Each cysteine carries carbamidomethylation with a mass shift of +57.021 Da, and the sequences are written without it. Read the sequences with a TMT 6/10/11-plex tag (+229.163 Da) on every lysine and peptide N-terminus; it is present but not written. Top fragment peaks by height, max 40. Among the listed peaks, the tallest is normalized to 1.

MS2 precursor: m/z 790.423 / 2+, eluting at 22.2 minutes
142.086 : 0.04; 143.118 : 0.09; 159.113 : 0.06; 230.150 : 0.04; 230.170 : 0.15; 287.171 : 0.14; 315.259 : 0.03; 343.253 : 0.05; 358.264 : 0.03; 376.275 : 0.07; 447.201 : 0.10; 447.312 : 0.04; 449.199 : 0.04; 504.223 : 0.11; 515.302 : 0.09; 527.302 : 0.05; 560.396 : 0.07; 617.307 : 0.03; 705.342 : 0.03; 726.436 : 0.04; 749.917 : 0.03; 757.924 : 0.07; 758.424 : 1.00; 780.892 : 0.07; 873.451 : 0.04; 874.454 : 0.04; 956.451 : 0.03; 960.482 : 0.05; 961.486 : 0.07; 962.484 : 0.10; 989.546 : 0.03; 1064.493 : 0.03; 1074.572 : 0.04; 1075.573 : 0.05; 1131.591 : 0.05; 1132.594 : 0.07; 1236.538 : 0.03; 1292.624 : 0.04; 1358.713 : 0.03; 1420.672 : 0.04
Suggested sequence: M[+15.9949]VDENADIAK, probability 90%
Chemical formula: C61[13C]8H116N14[15N]2O23S; Bond coverage: 4 of 9; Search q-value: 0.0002; From protein: Protein translocase subunit SecD (secD, A0A6P1ZJF9); Protein's organism: Oceanidesulfovibrio marinus
Peak identities:
- y1, 376.28
- y2, 447.31
- y3, 560.40
- y7, 989.55
- y1-H2O, 358.26
- b3-CH4SO, 527.30
- b7-CH4SO, 956.45
- precursor-CH4SO^2, 758.42
- cleaved tag, 230.17

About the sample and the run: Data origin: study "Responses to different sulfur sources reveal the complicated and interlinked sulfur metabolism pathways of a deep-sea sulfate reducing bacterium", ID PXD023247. The material is from Oceanidesulfovibrio marinus. The sample: run type: fraction series; strain: CS1; material: cells. Digestion enzyme: trypsin. Precursors were fragmented using HCD; instrument: Q Exactive Plus.